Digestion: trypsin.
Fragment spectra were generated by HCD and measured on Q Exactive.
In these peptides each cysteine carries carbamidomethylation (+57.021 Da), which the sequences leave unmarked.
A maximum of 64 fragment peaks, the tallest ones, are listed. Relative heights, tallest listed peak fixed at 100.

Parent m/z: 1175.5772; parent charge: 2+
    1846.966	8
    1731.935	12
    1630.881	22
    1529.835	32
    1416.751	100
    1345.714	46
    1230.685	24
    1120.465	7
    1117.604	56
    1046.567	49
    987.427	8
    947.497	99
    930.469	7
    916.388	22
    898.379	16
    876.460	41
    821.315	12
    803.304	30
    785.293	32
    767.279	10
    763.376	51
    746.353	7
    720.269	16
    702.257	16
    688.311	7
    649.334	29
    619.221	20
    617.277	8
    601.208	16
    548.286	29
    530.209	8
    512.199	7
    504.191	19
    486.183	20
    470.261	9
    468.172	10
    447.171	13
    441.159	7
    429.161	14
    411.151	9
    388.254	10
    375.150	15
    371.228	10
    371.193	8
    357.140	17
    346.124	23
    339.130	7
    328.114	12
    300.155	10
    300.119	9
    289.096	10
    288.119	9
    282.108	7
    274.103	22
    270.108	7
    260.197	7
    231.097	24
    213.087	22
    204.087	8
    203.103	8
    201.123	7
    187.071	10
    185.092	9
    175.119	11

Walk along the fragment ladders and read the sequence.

Given a precursor m/z of 1175.5772 and a charge of 2+, the neutral mass equals 2349.140 Da.

y ions, from the C-terminus, starting at water plus a proton (19.018):
y2 260.197: +241.179 = a gap that could be K + L/I
y3 388.254: +128.057 = Q
y4 548.286: +160.032 = C(+57.02)
y5 649.334: +101.048 = T
y6 763.376: +114.042 = N
y7 876.460: +113.084 = L/I
y8 947.497: +71.037 = A
y9 1046.567: +99.070 = V
y10 1117.604: +71.037 = A
y11 1230.685: +113.081 = L/I
y12 1345.714: +115.029 = D
y13 1416.751: +71.037 = A
y14 1529.835: +113.084 = L/I
y15 1630.881: +101.046 = T
y16 1731.935: +101.054 = T
y17 1846.966: +115.031 = D
From the last y ion to the whole peptide (MH+): 503.18 = a gap that this step does not resolve

b series, read from the N-terminus, beginning at a proton (1.007):
b(n) 274.103: +273.096 = a gap that could be C(+57.02) + L/I, or S + W
b(n) 375.150: +101.047 = T
b(n) 504.191: +129.041 = E
b(n) 619.221: +115.030 = D
b(n) 720.269: +101.048 = T
b(n) 821.315: +101.046 = T
b(n) 1120.465: +299.150 = a gap that could be L/I + W

Partial sequence: {273.096}TEDTTLADLAVALNTCQ{241.179}. Any L could be I.

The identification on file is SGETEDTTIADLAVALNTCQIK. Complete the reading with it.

273.096 Da is SGE, whose residues add up to 273.096.
241.179 Da is IK, whose residues add up to 241.179.
Its calculated mass is 2349.137 Da, and the precursor gives 2349.140.

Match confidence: 99%
Labelled peaks: 185.092 internal TT-H2O, 187.071 internal GE, 203.103 internal TT, 213.087 internal ET-H2O, 231.097 internal ET, 260.197 y2, 270.108 internal GET-H2O, 274.103 b3, 288.119 internal GET, 289.096 internal CQ, 300.155 internal IAD, 328.114 internal TED-H2O, 346.124 internal TED, 357.140 b4-H2O, 371.193 internal ADLA, 371.228 y3-NH3, 375.150 b4, 388.254 y3, 447.171 internal TEDT, 486.183 b5-H2O, 504.191 b5, 548.286 y4, 601.208 b6-H2O, 619.221 b6, 649.334 y5, 702.257 b7-H2O, 720.269 b7, 746.353 y6-NH3, 763.376 y6, 803.304 b8-H2O, 821.315 b8, 876.460 y7, 916.388 b9-H2O, 930.469 y8-NH3, 947.497 y8, 987.427 b10-H2O, 1046.567 y9, 1117.604 y10, 1120.465 b11, 1230.685 y11, 1345.714 y12, 1416.751 y13, 1529.835 y14, 1630.881 y15, 1731.935 y16, 1846.966 y17